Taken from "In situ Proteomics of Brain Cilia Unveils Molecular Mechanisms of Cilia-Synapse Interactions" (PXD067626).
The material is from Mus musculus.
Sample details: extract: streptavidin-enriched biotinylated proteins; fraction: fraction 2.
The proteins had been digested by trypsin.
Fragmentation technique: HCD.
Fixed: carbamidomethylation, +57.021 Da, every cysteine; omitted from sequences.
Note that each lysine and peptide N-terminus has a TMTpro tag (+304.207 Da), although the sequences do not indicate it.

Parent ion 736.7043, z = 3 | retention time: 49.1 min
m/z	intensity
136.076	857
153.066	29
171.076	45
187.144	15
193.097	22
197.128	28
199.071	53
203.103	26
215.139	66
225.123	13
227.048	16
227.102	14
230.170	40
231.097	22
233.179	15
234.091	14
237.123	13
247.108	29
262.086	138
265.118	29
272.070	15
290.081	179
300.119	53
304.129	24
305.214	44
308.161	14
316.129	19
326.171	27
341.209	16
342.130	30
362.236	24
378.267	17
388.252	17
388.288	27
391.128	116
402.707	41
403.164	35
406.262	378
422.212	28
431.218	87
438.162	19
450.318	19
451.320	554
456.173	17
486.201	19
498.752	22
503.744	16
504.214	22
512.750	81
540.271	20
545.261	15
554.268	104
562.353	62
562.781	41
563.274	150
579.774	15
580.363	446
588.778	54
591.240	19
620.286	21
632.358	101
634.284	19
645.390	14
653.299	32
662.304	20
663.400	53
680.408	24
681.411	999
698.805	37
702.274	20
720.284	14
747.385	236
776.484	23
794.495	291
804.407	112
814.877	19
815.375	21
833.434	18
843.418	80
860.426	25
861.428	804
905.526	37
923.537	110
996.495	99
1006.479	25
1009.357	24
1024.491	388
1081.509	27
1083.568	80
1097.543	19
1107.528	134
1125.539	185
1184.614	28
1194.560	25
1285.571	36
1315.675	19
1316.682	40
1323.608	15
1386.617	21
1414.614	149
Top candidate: TPEDGGYTCEITEK
Est. probability: 0.99
Mods: only the fixed ones | Theoretical neutral mass: 2207.0913 Da | Mass error: -0.1 ppm | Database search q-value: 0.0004 | Organism: Mus musculus | Neutral mass: 2207.091 Da | Order taken from the database: P2-E3
Fragment annotation: [(451.320, "y(1)"), (580.363, "y(2)"), (681.411, "y(3)"), (341.209, "y(3) 2+"), (794.495, "y(4)"), (923.537, "y(5)"), (1083.568, "y(6)"), (1184.614, "y(7)"), (406.262, "b(1)"), (632.358, "b(3)"), (747.385, "b(4)"), (804.407, "b(5)"), (861.428, "b(6)"), (1024.491, "b(7)"), (1125.539, "b(8)"), (1285.571, "b(9)"), (1414.614, "b(10)"), (562.353, "y(2)-H2O"), (663.400, "y(3)-H2O"), (776.484, "y(4)-H2O"), (905.526, "y(5)-H2O"), (843.418, "b(6)-H2O"), (1006.479, "b(7)-H2O"), (1107.528, "b(8)-H2O"), (378.267, "a(1)"), (833.434, "a(6)"), (996.495, "a(7)"), (1097.543, "a(8)"), (1386.617, "a(10)"), (187.144, "internal IT-CO"), (197.128, "internal IT-H2O"), (203.103, "internal TE-CO"), (215.139, "internal IT"), (227.102, "internal PE"), (231.097, "internal TE"), (234.091, "internal TC-CO"), (237.123, "internal YT-CO"), (247.108, "internal YT-H2O"), (262.086, "internal TC"), (265.118, "internal YT"), (272.070, "internal CE-H2O"), (290.081, "internal CE"), (342.130, "internal PED"), (391.128, "internal TCE"), (403.164, "internal CEI"), (456.173, "internal PEDGG"), (504.214, "internal TCEI"), (136.076, "Y immonium"), (305.214, "cleaved tag")]